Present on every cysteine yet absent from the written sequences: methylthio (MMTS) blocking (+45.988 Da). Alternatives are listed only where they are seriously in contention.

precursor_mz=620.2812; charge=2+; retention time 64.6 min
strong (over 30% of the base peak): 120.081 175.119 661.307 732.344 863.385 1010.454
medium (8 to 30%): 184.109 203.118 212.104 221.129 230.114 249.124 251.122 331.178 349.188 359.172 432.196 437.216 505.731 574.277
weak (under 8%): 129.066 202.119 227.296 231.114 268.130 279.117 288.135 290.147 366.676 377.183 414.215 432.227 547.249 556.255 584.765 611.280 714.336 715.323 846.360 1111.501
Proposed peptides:
* AGTFMASHFDR - very high, 99%
Modified residues: none; Formula: C54H78N16O16S; Monoisotopic mass: 1238.5502 Da; Explained intensity: 90%; Cleavages seen: 10 of 10; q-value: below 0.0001
Annotated peaks:
120.081,immonium F
129.066,b2
175.119,y1
202.119,a3
212.104,b3-H2O
221.129,int TF-CO
230.114,b3
231.114,int TF-H2O
249.124,int TF
251.122,int FM-CO
279.117,int FM
290.147,y2
349.188,a4
359.172,b4-H2O
366.676,y6^2+
377.183,b4
432.196,y7^2+
437.216,y3
505.731,y8^2+
547.249,y9-H2O^2+
556.255,y9^2+
574.277,y4
584.765,y10^2+
611.280,p-H2O^2+
661.307,y5
714.336,y6-H2O
715.323,y6-NH3
732.344,y6
846.360,y7-NH3
863.385,y7
1010.454,y8
1111.501,y9

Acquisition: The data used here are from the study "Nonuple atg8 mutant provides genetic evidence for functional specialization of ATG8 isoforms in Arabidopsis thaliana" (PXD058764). organism=Arabidopsis thaliana. The sample: strain: Col-0; material: seedlings, 7-day-old; extract: streptavidin pull-down of biotinylated proteins, on-bead trypsin digest. The protease here was trypsin. Instrument and fragmentation method: Orbitrap Exploris 480, HCD.